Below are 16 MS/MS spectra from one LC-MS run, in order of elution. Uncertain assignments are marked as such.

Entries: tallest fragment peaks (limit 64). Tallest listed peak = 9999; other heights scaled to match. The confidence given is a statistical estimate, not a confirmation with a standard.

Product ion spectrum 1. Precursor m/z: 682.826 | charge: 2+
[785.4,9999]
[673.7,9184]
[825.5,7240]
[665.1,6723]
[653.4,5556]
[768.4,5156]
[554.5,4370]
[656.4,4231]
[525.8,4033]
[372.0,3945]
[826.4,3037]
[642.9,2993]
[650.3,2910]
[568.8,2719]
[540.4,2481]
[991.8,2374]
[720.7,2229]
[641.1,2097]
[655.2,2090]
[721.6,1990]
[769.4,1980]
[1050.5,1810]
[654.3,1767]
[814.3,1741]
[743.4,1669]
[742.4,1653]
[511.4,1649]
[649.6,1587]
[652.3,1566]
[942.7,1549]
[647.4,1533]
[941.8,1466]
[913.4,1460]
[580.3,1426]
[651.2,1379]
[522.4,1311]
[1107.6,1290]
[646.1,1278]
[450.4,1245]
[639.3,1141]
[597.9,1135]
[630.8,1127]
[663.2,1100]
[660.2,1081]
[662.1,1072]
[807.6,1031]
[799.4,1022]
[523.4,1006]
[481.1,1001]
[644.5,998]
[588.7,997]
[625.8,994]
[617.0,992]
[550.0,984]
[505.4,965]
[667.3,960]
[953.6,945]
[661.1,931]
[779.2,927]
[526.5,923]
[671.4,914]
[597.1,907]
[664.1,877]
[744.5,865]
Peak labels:
673.7  p-18^2
825.5  y(9)
768.4  y(8)
554.5  y(12)^2
525.8  y(11)^2
826.4  y(9) 13C
540.4  b(6)
655.2  y(7)
769.4  y(8) 13C
1050.5  y(11)
511.4  y(5)
580.3  b(7)-17
522.4  b(6)-18
1107.6  y(12)
597.9  y(13)^2
953.6  y(10)
Match: GP(+15.99)SGPQGP(+15.99)SGPP(+15.99)GPK, 0.65; anything else, 0.35

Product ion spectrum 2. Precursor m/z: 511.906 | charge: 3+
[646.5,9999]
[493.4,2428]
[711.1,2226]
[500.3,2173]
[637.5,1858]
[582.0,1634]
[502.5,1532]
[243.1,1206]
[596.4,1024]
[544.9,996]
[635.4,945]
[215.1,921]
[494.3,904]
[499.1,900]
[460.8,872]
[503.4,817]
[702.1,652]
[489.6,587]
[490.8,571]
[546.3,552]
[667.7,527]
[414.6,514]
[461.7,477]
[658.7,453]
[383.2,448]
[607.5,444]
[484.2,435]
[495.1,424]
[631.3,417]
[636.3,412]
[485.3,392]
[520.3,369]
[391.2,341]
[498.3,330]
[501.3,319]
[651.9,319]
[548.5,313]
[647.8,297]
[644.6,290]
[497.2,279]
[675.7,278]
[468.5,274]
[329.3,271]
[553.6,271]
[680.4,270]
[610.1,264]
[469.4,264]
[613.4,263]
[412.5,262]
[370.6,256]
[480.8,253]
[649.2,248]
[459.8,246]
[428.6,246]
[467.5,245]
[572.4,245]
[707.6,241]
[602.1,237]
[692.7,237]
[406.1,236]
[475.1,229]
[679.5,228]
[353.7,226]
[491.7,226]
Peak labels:
646.5  y(11)^2
711.1  y(12)^2
637.5  y(11)-18^2
582.0  y(10)^2
243.1  b(2)
635.4  y(5)
215.1  a(2)
636.3  y(5) 13C
520.3  y(4)
391.2  y(3)
Match: LEEAEK(+57.02)AADESER, 0.45; LEEAE(+57.02)KAADESER, 0.20; anything else, 0.35

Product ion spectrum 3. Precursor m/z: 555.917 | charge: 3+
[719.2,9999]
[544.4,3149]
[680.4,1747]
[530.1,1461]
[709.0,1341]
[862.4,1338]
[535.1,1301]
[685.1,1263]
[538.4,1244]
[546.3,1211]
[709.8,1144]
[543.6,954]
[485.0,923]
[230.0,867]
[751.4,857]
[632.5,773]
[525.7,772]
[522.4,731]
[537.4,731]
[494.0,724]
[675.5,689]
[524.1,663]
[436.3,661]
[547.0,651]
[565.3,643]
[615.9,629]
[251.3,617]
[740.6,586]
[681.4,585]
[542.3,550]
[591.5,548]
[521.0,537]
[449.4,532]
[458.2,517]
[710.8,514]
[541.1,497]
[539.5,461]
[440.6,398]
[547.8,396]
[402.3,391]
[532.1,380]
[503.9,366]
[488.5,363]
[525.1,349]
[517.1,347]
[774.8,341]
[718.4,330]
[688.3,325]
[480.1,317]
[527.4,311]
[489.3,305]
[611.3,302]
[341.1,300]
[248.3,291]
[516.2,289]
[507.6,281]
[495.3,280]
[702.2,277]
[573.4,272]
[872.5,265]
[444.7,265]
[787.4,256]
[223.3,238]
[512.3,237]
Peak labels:
719.2  y(12)^2
680.4  y(5)
862.4  y(7)-18
485.0  b(9)-18^2
230.0  b(2)
751.4  y(6)
675.5  y(11)^2
436.3  y(3)
565.3  y(4)
681.4  y(5) 13C
458.2  b(8)^2
611.3  y(10)^2
Match: TQSKPEDEADEW(+3.99)AR, 0.90
Formula: C68H104N20O29; Explained intensity: 38%

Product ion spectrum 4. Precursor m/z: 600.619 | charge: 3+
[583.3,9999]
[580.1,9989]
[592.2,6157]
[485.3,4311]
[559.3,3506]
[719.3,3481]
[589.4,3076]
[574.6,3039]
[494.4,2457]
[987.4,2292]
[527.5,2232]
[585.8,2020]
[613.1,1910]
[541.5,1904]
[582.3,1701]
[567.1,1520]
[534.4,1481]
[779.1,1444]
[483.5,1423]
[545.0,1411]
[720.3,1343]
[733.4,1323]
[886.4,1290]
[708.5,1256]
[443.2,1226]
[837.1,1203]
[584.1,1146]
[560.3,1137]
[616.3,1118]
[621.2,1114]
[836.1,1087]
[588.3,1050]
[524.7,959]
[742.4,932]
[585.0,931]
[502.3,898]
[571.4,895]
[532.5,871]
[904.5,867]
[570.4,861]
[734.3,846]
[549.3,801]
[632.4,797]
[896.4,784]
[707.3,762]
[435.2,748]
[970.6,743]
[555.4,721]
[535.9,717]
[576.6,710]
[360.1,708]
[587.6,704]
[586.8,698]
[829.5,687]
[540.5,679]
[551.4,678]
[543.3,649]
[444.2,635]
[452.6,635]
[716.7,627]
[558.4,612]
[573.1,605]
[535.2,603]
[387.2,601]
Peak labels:
485.3  y(4)-17
559.3  y(5)
719.3  y(6)
541.5  b(9)^2
534.4  y(9)^2
779.1  y(13)^2
720.3  y(6) 13C
733.4  b(6)
560.3  y(5) 13C
621.2  b(10)^2
502.3  y(4)
904.5  y(8)
896.4  b(7)
707.3  b(12)^2
452.6  y(8)^2
387.2  y(3)
Match: (+57.02)-GEM(+15.99)KITYGQC(+57.02)GDVLR, 0.30; GE(+57.02)M(+15.99)KITYGQC(+57.02)GDVLR, 0.20; GEM(+15.99)K(+57.02)ITYGQC(+57.02)GDVLR, 0.15; anything else, 0.35

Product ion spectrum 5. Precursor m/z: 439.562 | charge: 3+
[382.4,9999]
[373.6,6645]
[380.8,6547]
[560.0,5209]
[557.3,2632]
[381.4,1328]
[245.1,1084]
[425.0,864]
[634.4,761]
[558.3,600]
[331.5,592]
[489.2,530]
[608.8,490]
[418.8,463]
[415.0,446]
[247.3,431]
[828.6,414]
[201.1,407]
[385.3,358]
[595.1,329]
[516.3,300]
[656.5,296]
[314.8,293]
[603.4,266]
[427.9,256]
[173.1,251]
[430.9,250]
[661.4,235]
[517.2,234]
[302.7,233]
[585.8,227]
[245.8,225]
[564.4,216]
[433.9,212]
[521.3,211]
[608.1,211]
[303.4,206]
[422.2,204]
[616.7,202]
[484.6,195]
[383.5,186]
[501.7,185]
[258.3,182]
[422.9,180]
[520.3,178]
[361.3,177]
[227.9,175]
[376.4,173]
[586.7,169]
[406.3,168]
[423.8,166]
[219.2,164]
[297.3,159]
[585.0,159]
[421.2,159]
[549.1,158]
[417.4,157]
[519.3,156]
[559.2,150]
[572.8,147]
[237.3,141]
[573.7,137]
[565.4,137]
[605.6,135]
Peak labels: no ion series assigned
Match: unidentified

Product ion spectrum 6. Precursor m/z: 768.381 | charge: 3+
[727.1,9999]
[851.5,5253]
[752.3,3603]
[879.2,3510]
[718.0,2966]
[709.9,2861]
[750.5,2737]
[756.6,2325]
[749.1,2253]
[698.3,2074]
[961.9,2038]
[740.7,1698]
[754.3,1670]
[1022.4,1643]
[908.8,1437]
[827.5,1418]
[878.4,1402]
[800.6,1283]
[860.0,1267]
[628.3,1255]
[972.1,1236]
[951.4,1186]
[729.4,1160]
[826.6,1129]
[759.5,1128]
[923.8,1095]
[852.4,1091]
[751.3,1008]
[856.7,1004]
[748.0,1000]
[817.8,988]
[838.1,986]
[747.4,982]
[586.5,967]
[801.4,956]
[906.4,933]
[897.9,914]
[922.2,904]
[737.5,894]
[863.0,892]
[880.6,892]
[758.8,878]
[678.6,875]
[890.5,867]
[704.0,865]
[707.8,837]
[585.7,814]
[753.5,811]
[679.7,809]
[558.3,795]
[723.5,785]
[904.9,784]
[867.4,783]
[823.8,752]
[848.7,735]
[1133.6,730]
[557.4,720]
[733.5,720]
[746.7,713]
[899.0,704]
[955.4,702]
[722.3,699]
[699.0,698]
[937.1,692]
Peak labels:
727.1  y(15)^2
851.5  b(10)
752.3  b(9)
698.3  y(14)^2
628.3  y(6)
972.1  b(22)^2
729.4  y(7)
852.4  b(10) 13C
585.7  y(12)^2
753.5  b(9) 13C
558.3  b(13)-18^2
723.5  b(17)^2
1133.6  b(13)
557.4  y(11)^2
Match: TGPP(+15.99)GP(+15.99)GGVVGPQGPTGETGPIGER, 0.30; anything else, 0.70

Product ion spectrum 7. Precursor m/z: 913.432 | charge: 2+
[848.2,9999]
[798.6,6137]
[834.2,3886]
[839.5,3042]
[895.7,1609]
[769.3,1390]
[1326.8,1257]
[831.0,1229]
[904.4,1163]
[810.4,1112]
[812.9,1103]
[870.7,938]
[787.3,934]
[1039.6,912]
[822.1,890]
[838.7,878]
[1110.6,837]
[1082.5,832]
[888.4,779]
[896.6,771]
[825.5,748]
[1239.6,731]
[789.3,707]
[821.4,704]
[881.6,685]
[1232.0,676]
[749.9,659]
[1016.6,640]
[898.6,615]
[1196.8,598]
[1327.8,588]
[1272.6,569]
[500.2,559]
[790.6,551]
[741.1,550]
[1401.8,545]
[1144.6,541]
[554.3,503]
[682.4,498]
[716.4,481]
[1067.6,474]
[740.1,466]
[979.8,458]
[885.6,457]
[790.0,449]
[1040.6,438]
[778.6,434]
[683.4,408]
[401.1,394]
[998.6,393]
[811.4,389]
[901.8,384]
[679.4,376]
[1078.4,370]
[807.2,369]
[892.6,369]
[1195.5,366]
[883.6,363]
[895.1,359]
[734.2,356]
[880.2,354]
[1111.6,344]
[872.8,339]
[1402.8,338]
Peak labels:
848.2  b(15)^2
798.6  b(14)^2
769.3  b(8)-18
1326.8  y(11)
904.4  p-18^2
810.4  y(6)
787.3  b(8)
1039.6  y(8)
1110.6  y(9)
888.4  b(9)
1239.6  y(10)
1016.6  b(10)
1327.8  y(11) 13C
1272.6  b(12)
500.2  b(5)
1144.6  b(11)
554.3  y(4)
682.4  y(5)
716.4  b(7)
1040.6  y(8) 13C
401.1  b(4)
998.6  b(10)-18
811.4  y(6) 13C
1111.6  y(9) 13C
Match: DGEVVSEATQQQH(+57.02)EVL, 0.50; DGEVVSEATQQQHE(+57.02)VL, 0.20; anything else, 0.30

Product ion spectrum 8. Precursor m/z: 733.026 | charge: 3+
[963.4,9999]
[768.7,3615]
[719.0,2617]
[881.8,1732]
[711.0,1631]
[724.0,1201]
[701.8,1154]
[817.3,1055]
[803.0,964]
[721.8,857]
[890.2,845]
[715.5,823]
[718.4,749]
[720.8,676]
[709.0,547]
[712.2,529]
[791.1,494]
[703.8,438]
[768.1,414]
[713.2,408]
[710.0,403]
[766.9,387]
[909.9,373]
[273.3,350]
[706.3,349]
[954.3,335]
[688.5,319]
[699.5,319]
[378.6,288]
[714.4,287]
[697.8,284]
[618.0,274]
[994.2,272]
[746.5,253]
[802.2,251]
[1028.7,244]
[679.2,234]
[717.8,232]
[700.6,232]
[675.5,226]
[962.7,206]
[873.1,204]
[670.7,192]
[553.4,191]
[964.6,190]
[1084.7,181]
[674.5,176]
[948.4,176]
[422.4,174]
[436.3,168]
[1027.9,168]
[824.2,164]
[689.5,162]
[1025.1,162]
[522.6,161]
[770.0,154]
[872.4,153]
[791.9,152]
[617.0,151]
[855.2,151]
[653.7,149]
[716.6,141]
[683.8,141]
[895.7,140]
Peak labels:
963.4  y(16)^2
881.8  y(15)^2
817.3  y(14)^2
718.4  y(6)
709.0  y(12)^2
273.3  b(2)
Match: (+43.01)-TKYETDAIQRTEELEEAK, 0.25; TK(+43.01)YETDAIQRTEELEEAK, 0.15; anything else, 0.60

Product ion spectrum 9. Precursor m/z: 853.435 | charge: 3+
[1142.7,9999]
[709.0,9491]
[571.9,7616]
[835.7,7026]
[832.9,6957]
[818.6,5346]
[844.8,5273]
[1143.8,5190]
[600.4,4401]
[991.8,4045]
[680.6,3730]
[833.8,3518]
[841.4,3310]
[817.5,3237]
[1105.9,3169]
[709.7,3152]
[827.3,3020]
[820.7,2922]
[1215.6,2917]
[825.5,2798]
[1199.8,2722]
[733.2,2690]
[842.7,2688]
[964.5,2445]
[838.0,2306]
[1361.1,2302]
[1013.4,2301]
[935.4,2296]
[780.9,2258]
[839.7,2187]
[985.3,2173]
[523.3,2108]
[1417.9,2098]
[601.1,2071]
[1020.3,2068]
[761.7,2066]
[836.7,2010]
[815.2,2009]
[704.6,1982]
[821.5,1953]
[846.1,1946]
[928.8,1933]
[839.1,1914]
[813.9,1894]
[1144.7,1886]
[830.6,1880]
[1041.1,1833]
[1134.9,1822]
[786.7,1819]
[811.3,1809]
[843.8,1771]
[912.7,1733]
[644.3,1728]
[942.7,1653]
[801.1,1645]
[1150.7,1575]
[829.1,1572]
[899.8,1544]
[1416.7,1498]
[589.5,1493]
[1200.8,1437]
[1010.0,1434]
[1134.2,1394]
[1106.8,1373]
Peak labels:
1142.7  y(10)
709.0  b(11)^2
571.9  y(10)^2
1143.8  y(10) 13C
600.4  y(15)^3
991.8  y(17)^2
1215.6  y(20)^2
935.4  y(16)^2
985.3  b(16)^2
523.3  y(9)^2
704.6  y(6) or y(12)^2
786.7  y(13)^2
644.3  b(10)^2
1150.7  b(9)
899.8  y(15)^2
1416.7  b(11)
589.5  y(5)
1134.2  y(19)^2
Match: KYE(+57.02)VLALLYHEPPEDDKASQR, 0.55; K(+57.02)YEVLALLYHEPPEDDKASQR, 0.10; anything else, 0.35

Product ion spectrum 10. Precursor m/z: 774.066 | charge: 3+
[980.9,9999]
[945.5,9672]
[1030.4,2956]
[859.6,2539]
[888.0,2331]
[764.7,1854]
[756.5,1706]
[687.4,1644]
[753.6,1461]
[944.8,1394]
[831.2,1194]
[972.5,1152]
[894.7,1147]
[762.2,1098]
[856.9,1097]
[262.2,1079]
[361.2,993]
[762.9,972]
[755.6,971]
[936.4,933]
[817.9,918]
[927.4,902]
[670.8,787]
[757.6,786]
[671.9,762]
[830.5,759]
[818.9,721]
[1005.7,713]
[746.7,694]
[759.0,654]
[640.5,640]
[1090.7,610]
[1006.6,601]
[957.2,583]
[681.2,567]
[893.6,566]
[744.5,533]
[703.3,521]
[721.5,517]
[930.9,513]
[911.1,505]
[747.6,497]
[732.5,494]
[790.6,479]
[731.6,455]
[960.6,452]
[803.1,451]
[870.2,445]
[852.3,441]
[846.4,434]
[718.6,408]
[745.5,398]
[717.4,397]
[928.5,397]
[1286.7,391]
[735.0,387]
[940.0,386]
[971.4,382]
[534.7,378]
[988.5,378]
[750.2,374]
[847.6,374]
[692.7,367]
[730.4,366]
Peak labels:
980.9  y(19)^2
945.5  y(18)^2
1030.4  y(20)^2
859.6  y(16)^2
888.0  y(17)^2
687.4  y(20)^3
831.2  y(15)^2
262.2  b(2)
361.2  b(3)
936.4  y(18)-18^2 or y(18)-17^2
Match: FNVANGGPAPDVVSDKIYQ(+0.98)ISK, 0.60; FNVAN(+0.98)GGPAPDVVSDKIYQISK, 0.05; anything else, 0.35

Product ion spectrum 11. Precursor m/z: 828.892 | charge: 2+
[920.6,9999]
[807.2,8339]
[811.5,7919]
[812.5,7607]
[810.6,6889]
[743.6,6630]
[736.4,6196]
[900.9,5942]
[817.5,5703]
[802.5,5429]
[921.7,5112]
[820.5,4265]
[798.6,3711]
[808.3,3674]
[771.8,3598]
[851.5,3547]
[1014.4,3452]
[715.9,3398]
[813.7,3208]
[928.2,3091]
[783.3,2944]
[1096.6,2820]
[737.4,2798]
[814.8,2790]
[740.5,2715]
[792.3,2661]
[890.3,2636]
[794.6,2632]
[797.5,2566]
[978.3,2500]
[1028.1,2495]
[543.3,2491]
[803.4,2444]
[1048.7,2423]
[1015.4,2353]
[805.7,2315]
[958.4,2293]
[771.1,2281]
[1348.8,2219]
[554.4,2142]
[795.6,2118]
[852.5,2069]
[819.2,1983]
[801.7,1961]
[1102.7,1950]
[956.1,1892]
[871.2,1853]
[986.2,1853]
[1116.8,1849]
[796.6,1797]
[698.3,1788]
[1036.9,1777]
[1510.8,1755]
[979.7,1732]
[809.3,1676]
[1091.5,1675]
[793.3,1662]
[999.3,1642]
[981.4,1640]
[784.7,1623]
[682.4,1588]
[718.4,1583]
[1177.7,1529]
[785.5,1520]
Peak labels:
811.5  b(7)
1096.6  b(10)
740.5  b(6)
794.6  b(7)-17
1048.7  y(10)
1510.8  b(14)
981.4  b(9)
1177.7  y(11)
Match: NLTEEMAGLDETIAK plus a sodium ion in place of a proton (+21.982 Da), site not determined, 0.90

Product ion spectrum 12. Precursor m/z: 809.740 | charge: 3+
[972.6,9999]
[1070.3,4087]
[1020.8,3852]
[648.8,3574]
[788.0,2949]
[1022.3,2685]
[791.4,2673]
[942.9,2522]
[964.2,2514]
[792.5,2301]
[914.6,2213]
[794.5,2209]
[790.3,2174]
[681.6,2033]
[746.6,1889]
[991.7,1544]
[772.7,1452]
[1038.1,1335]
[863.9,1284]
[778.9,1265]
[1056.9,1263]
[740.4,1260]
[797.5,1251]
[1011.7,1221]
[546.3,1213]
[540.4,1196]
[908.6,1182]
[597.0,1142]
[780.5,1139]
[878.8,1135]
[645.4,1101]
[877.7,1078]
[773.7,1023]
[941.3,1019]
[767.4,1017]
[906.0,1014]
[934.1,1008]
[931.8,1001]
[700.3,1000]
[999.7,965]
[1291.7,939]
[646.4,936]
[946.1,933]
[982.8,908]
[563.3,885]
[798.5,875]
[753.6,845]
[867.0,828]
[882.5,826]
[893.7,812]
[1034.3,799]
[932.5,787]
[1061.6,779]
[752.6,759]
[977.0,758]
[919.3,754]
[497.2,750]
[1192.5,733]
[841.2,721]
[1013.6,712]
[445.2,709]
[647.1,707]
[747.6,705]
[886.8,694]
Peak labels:
1070.3  y(19)^2
1020.8  y(18)^2
964.2  y(17)^2
914.6  y(16)^2
746.6  y(7)
991.7  b(17)^2
863.9  y(15)^2
797.5  y(14)-18^2 or b(7)-18
546.3  y(5)
645.4  y(6)
941.3  b(16)^2
767.4  b(13)^2
700.3  b(6)
882.5  b(15)-18^2
893.7  y(8)
841.2  b(14)^2
445.2  y(4)
747.6  y(7) 13C
Match: TWVLVTDRADSC(+57.02)EFTVTGLQK at M+1, 0.99
Formula: C106H168N28O35S; Explained intensity: 29%

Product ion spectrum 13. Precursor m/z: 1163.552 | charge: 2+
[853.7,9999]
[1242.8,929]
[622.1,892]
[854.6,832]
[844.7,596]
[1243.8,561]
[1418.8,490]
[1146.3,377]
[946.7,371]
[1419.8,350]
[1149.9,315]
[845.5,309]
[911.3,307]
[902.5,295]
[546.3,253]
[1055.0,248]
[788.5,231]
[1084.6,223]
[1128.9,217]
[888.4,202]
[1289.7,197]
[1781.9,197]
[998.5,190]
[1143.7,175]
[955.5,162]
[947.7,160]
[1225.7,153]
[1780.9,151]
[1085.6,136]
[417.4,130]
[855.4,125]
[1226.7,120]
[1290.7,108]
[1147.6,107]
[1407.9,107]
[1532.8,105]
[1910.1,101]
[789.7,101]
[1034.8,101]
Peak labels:
853.7  y(14)^2
1242.8  y(10)
622.1  y(10)^2
844.7  y(14)-18^2
1243.8  y(10) 13C
911.3  y(15)^2
546.3  y(4)
788.5  y(6)
1084.6  b(10)
1128.9  y(9)
1781.9  b(16) 13C
1780.9  b(16)
1085.6  b(10) 13C
Match: FASEAN(+0.98)GYQDNIARLEEEIR, 0.85; anything else, 0.15
Formula: C99H152N28O37; Explained intensity: 71%

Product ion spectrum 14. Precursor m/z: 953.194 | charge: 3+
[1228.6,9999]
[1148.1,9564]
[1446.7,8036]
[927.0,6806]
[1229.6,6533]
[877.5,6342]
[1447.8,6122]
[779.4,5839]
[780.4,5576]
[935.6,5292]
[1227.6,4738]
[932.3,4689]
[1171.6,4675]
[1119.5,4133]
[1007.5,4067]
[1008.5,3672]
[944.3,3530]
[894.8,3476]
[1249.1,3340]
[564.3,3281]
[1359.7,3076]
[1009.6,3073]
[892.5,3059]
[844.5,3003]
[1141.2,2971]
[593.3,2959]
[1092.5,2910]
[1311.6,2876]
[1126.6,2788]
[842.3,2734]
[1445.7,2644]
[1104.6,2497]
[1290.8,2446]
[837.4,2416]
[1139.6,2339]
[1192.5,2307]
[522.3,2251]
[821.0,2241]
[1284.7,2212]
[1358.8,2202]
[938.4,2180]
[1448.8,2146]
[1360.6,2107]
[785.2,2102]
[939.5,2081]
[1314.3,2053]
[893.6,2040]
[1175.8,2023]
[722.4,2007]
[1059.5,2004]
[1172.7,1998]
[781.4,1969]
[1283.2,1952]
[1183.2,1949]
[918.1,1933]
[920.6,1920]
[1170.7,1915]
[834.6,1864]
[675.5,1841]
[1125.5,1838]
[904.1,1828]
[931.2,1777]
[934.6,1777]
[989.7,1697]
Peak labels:
877.5  b(16)^2
1119.5  y(22)^2
1249.1  b(23)^2
1092.5  b(20)^2
842.3  b(15)^2
1104.6  y(11)
1290.8  y(13)
1192.5  b(22)^2
1284.7  b(24)^2
1175.8  y(12)
1283.2  y(25)^2
1183.2  b(22)-18^2
675.5  y(7)
989.7  y(10)
Match: (+57.02)-VHVIDPPKIILDGLDADNTVTVIAGSK, 0.10; VHVIDPPK(+57.02)IILDGLDADNTVTVIAGSK, 0.10; VH(+57.02)VIDPPKIILDGLDADNTVTVIAGSK, 0.05; anything else, 0.75

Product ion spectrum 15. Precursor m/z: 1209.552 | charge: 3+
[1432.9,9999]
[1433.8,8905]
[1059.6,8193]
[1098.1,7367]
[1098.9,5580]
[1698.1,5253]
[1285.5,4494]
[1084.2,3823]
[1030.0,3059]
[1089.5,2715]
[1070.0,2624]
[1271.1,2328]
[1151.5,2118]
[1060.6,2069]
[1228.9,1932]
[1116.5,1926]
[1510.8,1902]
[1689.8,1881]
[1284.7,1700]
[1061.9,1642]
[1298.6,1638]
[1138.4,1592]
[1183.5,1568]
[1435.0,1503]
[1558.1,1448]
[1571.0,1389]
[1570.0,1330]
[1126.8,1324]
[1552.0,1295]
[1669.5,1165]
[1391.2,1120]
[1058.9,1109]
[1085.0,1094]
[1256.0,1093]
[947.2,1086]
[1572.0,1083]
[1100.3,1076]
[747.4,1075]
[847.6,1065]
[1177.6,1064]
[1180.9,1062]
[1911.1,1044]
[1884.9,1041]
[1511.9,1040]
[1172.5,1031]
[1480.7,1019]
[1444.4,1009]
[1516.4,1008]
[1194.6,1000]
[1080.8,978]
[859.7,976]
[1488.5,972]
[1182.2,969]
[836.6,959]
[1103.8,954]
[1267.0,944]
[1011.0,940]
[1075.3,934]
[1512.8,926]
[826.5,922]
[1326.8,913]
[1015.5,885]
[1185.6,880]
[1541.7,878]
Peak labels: no ion series assigned
Match: not identified

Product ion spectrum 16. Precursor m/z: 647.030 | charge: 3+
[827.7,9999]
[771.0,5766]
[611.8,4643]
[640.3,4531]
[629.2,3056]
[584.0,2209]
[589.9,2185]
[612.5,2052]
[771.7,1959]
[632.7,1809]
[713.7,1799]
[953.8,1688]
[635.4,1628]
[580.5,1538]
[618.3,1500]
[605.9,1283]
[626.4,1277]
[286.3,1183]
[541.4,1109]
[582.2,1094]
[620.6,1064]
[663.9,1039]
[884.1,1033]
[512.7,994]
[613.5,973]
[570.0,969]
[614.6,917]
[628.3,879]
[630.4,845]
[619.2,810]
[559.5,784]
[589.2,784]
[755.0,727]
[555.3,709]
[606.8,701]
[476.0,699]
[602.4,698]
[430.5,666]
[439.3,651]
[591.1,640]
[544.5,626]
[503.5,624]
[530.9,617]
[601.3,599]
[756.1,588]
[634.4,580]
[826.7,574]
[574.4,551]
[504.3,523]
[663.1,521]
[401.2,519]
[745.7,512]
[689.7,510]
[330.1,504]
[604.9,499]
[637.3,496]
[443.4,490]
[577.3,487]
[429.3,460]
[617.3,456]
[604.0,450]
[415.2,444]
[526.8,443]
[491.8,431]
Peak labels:
827.7  b(8)
640.3  p-18^3
605.9  b(12)^2
541.4  y(4)
Match: HYEAALAAGVRADALRPR at M+2, 0.45; anything else, 0.55

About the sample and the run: Sample species: Mus musculus. Conditions of this sample: strain: C57BL/6J; material: soleus muscle; treatment: hypergravity. Digestion of the proteins employed trypsin. Instrument used: LTQ Orbitrap Elite. Fragment m/z values are accurate only to about 0.5.